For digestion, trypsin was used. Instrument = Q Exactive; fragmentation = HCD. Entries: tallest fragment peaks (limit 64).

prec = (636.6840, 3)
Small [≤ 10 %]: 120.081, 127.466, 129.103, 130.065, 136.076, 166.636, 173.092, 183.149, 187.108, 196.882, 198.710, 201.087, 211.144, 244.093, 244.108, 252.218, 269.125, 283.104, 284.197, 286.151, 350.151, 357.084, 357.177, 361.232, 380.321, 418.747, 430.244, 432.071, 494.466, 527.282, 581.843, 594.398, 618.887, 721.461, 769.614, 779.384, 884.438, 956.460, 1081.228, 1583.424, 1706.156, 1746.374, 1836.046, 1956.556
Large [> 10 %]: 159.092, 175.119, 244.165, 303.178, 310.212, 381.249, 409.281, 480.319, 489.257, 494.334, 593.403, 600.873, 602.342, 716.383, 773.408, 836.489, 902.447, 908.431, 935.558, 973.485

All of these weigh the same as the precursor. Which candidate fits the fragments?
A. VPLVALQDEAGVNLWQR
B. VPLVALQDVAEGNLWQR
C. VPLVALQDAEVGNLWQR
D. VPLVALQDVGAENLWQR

Option B. Ion types: b and y; matched: 11 for A, 15 for B, 12 for C and 13 for D.

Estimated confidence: almost certain, 99%
Ions assigned: 159.092 (imm(W)); 173.092 (internal AE-CO); 175.119 (y1); 183.149 (internal PL-CO); 201.087 (internal AE); 211.144 (internal PL); 244.093 (internal QD); 284.197 (internal LVA); 286.151 (y2-NH3); 303.178 (y2); 310.212 (b3); 357.177 (internal LQD); 381.249 (internal PLVA); 409.281 (b4); 480.319 (b5); 489.257 (y3); 494.334 (internal PLVAL); 593.403 (b6); 602.342 (y4); 716.383 (y5); 721.461 (b7); 773.408 (y6); 836.489 (b8); 884.438 (y7-H2O); 902.447 (y7); 935.558 (b9); 956.460 (y8-NH3); 973.485 (y8)